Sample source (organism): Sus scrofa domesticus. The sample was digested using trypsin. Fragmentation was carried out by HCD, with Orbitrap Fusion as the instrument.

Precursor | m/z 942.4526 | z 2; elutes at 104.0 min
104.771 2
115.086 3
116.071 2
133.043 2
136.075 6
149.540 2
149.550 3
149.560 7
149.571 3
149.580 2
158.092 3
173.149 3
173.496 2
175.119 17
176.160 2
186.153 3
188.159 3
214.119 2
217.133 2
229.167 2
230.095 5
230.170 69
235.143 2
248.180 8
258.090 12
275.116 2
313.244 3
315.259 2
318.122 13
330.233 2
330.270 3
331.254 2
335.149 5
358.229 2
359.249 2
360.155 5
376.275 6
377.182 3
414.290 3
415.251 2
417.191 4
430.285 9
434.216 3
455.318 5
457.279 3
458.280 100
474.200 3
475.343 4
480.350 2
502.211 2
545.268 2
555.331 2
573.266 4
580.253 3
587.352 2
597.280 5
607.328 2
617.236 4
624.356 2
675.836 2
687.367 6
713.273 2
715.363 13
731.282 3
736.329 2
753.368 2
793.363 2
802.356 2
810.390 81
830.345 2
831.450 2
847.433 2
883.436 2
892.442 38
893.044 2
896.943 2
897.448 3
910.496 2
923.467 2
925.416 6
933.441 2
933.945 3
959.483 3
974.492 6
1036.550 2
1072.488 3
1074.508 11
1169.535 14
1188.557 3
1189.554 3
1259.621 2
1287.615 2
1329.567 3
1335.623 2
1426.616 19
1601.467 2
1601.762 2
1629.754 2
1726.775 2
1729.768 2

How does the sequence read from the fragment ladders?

Converting the precursor at m/z 942.4526 (2+) to neutral mass gives 1882.891 Da.

y ladder from the C-terminus, baseline water + proton = 19.018:
y1 175.119: +156.101 = R
y2 335.149: +160.030 = C(+57.02)
y3 434.216: +99.067 = V
y4 597.280: +163.064 = Y
y ion 753.368: +156.088 = a gap that could be R, or G + V
y ion 810.390: +57.022 = G
y ion 925.416: +115.026 = D
y ion 1072.488: +147.072 = F
y ion 1169.535: +97.047 = P
y ion 1329.567: +160.032 = C(+57.02)
y ion 1426.616: +97.049 = P
Mass difference, last y ion to MH+: 457.28 = a gap that could be D + L/I, or E + V, after taking off the terminal +229.16

The b series goes from the N-terminus, and its starting value is a proton (1.007):
b ion 458.280: +457.273 = a gap that could be D + L/I, or E + V, or M + P, after taking off the terminal +229.16
b ion 555.331: +97.051 = P
b ion 715.363: +160.032 = C(+57.02)
b ion 959.483: +244.120 = a gap that could be F + P, or L/I + M
b ion 1074.508: +115.025 = D
b ion 1188.557: +114.049 = maybe N, or G + G
b ion 1287.615: +99.058 = V

From b 1188.557, y 753.368 and the neutral mass: 57.02 = G

Combined: [457.273]PC[Carbamidomethyl]PFDGGVYVC[Carbamidomethyl]R. These steps give only the mass of each gap.

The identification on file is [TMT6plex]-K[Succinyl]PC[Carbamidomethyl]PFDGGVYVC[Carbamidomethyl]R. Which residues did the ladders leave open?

457.273 Da is [TMT6plex]-K[Succinyl], whose residues add up to 457.274.
Total: 1882.891 Da calculated, 1882.891 Da from the precursor.

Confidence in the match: highly likely, 90%
Labelled peaks: 133.043 is imm. C(cam); 136.075 is imm. Y; 158.092 is y1-17; 175.119 is y1; 214.119 is internal-GGV; 230.095 is internal-PC[Carbamidomethyl]-28; 230.170 is intact tag; 258.090 is internal-PC[Carbamidomethyl]; 318.122 is y2-17; 335.149 is y2; 360.155 is internal-PFD; 377.182 is internal-GGVY; 417.191 is y3-17; 430.285 is a1; 434.216 is y3; 458.280 is b1; 474.200 is internal-PFDGG; 502.211 is internal-PC[Carbamidomethyl]PF; 555.331 is b2; 573.266 is internal-PFDGGV; 580.253 is y4-17; 597.280 is y4; 617.236 is internal-PC[Carbamidomethyl]PFD; 687.367 is a3; 715.363 is b3; 753.368 is y6; 793.363 is y7-17; 810.390 is y7; 925.416 is y8; 933.441 is precursor-18^2; 933.945 is precursor-17^2; 959.483 is b5; 1072.488 is y9; 1074.508 is b6; 1169.535 is y10; 1188.557 is b8; 1189.554 is b8+i; 1259.621 is a9; 1287.615 is b9; 1329.567 is y11; 1426.616 is y12